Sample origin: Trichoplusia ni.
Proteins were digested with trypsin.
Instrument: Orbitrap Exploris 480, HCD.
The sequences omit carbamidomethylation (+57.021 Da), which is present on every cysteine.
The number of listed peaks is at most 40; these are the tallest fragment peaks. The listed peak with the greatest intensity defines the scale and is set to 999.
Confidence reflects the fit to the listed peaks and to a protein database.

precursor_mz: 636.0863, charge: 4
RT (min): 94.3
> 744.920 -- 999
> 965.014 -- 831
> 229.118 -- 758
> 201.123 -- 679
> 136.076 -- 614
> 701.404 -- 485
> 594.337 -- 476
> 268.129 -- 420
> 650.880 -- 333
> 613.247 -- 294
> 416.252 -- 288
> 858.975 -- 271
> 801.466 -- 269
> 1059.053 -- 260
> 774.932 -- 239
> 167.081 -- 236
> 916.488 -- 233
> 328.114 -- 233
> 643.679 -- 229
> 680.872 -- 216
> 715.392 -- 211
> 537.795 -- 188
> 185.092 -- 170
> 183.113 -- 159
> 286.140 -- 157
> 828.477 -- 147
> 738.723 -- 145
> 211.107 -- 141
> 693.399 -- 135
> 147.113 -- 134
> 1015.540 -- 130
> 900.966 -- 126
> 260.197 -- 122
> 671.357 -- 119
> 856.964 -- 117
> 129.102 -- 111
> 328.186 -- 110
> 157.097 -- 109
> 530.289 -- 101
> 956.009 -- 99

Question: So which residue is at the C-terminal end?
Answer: K = lysine.

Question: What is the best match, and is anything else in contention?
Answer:
  EVVPSTPDDLSTLLQDCRLVRK (99%)

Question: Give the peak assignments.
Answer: {"129.10": "y1-H2O", "147.11": "y1", "157.10": "internal PS-CO", "167.08": "internal PS-H2O", "185.09": "internal PS", "201.12": "a2", "211.11": "b2-H2O", "229.12": "b2", "268.13": "internal PST-H2O", "286.14": "internal PST", "328.11": "internal PDD", "328.19": "b3", "416.25": "y6^2", "537.80": "y8^2", "594.34": "y9^2", "613.25": "internal PSTPDD", "643.68": "y16^3", "650.88": "y10^2", "701.40": "y11^2", "738.72": "y19^3", "744.92": "y12^2", "801.47": "y13^2", "858.98": "y14^2", "916.49": "y15^2", "956.01": "y16-H2O^2", "965.01": "y16^2", "1015.54": "y17^2", "1059.05": "y18^2"}

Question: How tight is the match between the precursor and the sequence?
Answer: The calculated value is m/z 636.0890, and the resulting error is -4.2 ppm.

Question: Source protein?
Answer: HECT-type E3 ubiquitin transferase (LOC113492745, A0A7E5VD20), residues 708 to 729.